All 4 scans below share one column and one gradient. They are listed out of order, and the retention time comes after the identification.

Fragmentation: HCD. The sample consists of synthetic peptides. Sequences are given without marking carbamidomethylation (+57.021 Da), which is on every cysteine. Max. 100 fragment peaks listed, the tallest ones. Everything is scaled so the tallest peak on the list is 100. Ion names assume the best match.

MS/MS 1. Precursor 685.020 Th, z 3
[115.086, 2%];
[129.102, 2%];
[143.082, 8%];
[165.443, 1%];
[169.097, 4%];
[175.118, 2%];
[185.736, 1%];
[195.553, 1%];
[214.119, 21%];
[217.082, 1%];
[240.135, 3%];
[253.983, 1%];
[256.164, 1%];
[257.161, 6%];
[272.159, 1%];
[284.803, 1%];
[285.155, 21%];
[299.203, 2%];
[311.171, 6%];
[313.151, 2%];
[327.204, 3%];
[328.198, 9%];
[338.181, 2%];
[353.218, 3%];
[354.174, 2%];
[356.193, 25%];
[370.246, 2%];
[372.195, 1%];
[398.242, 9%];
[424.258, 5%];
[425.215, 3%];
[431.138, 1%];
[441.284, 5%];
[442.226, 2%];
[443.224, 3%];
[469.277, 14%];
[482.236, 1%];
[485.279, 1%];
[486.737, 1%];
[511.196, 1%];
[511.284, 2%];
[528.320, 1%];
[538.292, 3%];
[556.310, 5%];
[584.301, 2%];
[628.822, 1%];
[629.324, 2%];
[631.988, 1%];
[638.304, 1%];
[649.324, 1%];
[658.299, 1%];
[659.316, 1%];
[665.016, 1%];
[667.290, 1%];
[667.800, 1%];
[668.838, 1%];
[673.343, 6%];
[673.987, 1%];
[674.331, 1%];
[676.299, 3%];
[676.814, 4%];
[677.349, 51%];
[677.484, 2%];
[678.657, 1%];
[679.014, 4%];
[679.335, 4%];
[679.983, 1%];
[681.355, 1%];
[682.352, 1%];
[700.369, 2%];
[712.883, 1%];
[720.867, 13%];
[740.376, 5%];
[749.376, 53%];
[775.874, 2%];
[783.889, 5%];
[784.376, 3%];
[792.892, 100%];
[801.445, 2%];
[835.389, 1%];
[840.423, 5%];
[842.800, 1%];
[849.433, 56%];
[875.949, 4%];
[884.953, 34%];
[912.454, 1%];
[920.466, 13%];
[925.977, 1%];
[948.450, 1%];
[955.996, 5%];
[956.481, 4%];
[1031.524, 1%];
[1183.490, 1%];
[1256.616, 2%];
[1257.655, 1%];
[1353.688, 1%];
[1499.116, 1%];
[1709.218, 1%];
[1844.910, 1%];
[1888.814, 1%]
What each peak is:
  175.118 y1
  338.181 y2
  673.343 y5
  801.445 y6
  1031.524 y8
  628.822 y10++
  1353.688 y11
  677.349 y11++
  720.867 y12++
  749.376 y13++
  792.892 y14++
  849.433 y15++
  884.953 y16++
  920.466 y17++
  955.996 y18++
  143.082 b2
  214.119 b3
  285.155 b4
  356.193 b5
  469.277 b6
  556.310 b7
  700.369 b9
  668.838 y11-NH3++
  740.376 y13-H2O++
  783.889 y14-H2O++
  784.376 y14-NH3++
  840.423 y15-H2O++
  875.949 y16-H2O++
  538.292 b7-H2O
  682.352 b9-H2O
  115.086 a2
  257.161 a4
  328.198 a5
  441.284 a6
  679.014 parent-H2O+++
  256.164 AAL internal
  272.159 ALS internal
  327.204 KPT internal
  584.301 PQTEK internal
  681.355 PPQTEK internal
  629.324 y10++ isotope
First choice: AAAAALSGSPPQTEKPTHYR
Est. probability: 99%
Recorded at 19.9 min

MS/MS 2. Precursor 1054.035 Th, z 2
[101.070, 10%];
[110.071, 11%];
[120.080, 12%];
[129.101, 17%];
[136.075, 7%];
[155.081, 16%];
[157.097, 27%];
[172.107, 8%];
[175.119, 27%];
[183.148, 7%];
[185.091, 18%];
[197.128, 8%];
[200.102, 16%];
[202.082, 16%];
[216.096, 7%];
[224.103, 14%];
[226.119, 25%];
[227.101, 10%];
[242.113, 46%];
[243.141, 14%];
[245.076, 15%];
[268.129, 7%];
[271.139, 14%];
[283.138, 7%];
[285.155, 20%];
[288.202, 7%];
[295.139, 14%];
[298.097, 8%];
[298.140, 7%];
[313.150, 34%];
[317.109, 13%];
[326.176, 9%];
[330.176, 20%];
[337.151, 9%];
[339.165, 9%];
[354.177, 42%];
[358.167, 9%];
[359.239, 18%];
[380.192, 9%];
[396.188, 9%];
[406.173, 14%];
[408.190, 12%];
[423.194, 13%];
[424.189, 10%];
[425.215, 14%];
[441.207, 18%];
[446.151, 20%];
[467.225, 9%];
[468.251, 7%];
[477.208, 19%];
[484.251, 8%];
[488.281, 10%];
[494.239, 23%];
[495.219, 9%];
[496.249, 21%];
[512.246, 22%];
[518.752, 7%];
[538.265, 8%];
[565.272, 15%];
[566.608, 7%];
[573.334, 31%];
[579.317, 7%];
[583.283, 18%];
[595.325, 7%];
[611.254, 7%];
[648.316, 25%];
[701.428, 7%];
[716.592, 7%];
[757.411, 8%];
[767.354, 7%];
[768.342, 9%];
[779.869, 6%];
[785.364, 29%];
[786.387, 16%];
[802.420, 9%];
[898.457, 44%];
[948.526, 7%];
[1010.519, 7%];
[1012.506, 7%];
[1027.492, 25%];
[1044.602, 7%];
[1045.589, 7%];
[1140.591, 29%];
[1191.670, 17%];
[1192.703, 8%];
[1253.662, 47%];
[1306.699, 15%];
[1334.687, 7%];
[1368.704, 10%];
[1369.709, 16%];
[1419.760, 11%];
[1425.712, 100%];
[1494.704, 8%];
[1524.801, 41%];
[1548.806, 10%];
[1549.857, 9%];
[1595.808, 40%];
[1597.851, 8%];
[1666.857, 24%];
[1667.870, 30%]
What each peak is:
  175.119 y1
  288.202 y2
  359.239 y3
  488.281 y4
  648.316 y5
  785.364 y6
  898.457 y7
  1027.492 y8
  1140.591 y9
  1253.662 y10
  1368.704 y11
  1425.712 y12
  1524.801 y13
  1595.808 y14
  1666.857 y15
  1010.519 y19++
  185.091 b2
  242.113 b3
  313.150 b4
  441.207 b5
  512.246 b6
  583.283 b7
  767.354 y6-H2O
  768.342 y6-NH3
  224.103 b3-H2O
  295.139 b4-H2O
  423.194 b5-H2O
  424.189 b5-NH3
  494.239 b6-H2O
  495.219 b6-NH3
  565.272 b7-H2O
  157.097 a2
  285.155 a4
  484.251 a6
  155.081 PG internal
  172.107 AQ-CO internal
  200.102 AQ internal
  226.119 PGA internal
  271.139 AQA internal
  298.097 HC internal
  354.177 PGAQ internal
  380.192 ELH internal
  425.215 PGAQA internal
  496.249 PGAQAA internal
  101.070 Imm-Q
  110.071 Imm-H
  1369.709 y11 isotope
  1667.870 y15 isotope
First choice: SPGAQAAVGDLLELHCEALR
Est. probability: 99%
Recorded at 45.0 min

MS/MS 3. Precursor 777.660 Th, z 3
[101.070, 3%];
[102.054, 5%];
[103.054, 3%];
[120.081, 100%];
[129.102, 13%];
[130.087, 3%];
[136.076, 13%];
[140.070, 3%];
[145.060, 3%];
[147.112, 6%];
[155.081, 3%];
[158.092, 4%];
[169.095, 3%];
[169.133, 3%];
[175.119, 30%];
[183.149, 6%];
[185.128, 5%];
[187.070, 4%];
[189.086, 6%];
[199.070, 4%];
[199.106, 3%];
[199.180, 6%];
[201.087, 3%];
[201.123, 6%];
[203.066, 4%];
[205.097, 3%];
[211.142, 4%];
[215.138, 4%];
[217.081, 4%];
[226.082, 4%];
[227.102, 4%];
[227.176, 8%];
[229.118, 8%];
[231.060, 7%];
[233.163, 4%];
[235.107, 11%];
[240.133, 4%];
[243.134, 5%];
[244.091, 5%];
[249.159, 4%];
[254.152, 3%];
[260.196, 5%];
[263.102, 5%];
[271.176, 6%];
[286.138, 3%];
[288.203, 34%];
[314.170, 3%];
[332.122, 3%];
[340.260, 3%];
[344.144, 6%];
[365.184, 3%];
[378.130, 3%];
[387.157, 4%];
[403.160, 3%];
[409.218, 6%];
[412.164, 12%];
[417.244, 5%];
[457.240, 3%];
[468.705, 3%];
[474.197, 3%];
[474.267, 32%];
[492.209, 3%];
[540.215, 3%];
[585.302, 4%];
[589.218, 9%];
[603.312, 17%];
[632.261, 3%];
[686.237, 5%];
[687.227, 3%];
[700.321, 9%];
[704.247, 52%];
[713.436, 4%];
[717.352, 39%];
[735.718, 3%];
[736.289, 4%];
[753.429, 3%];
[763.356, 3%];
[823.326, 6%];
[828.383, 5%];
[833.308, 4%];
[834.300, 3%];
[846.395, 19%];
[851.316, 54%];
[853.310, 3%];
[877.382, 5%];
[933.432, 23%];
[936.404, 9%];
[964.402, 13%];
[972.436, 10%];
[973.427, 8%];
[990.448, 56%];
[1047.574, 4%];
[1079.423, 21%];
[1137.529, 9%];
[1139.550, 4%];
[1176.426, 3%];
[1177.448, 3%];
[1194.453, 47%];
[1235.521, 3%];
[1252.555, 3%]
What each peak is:
  175.119 y1
  288.203 y2
  417.244 y3
  474.267 y4
  603.312 y5
  717.352 y6
  846.395 y7
  933.432 y8
  990.448 y9
  1137.529 y10
  1252.555 y11
  203.066 b2
  474.197 b4
  589.218 b5
  704.247 b6
  851.316 b7
  964.402 b8
  1079.423 b9
  540.215 b9++
  1194.453 b10
  158.092 y1-NH3
  271.176 y2-NH3
  457.240 y4-NH3
  585.302 y5-H2O
  700.321 y6-NH3
  828.383 y7-H2O
  972.436 y9-H2O
  973.427 y9-NH3
  1235.521 y11-NH3
  686.237 b6-H2O
  687.227 b6-NH3
  833.308 b7-H2O
  834.300 b7-NH3
  823.326 a7
  936.404 a8
  145.060 GS internal
  187.070 EG internal
  189.086 SE-CO internal
  199.070 SE-H2O internal
  201.123 LD-CO internal
  205.097 FG internal
  215.138 EL-CO internal
  217.081 SE internal
  226.082 EN-H2O internal
  229.118 LD internal
  231.060 DD internal
  235.107 DF-CO internal
  243.134 EL internal
  244.091 EN internal
  263.102 DF internal
  344.144 LDD internal
  378.130 DDF internal
  102.054 Imm-E
  120.081 Imm-F
First choice: DSDRDDFLDDFGSENEGELR
Est. probability: 99%
Recorded at 43.3 min

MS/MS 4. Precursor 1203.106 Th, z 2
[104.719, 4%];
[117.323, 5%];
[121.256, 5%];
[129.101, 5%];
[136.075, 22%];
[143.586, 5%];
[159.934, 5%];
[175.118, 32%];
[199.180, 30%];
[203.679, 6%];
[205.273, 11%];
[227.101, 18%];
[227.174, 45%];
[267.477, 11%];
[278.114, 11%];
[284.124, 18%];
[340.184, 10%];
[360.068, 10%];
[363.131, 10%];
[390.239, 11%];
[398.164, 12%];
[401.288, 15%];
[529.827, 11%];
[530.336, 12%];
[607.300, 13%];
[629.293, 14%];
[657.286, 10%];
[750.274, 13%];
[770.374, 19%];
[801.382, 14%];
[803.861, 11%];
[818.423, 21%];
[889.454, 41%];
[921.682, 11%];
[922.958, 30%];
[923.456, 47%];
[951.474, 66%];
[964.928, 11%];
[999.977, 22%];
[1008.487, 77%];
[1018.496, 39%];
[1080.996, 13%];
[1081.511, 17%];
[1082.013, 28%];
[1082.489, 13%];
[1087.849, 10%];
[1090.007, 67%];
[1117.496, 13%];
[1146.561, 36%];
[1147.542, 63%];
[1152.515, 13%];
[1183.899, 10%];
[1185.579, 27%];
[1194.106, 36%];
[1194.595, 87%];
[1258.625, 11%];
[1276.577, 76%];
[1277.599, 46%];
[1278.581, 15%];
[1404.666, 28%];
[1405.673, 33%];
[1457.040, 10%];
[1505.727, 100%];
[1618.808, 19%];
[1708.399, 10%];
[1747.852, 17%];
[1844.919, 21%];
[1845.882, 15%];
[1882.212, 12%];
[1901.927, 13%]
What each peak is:
  175.118 y1
  401.288 y3
  530.336 y4
  818.423 y6
  889.454 y7
  1018.496 y8
  1147.542 y9
  1276.577 y10
  1404.666 y11
  1505.727 y12
  1618.808 y13
  1844.919 y15
  922.958 y15++
  1901.927 y16
  951.474 y16++
  1008.487 y17++
  1090.007 y18++
  1146.561 y19++
  227.174 b2
  390.239 b3
  801.382 y6-NH3
  999.977 y17-NH3++
  1081.511 y18-NH3++
  770.374 b7-NH3
  199.180 a2
  1194.106 parent-H2O++
  1194.595 parent-NH3++
  227.101 PE internal
  278.114 YN internal
  284.124 GPE internal
  340.184 PEI internal
  398.164 NGPE internal
  136.075 Imm-Y
  923.456 y15++ isotope
  1082.013 y18-NH3++ isotope
  1405.673 y11 isotope
First choice: ILYNGPEITKEEEACQELLR
Est. probability: 99%
Recorded at 40.1 min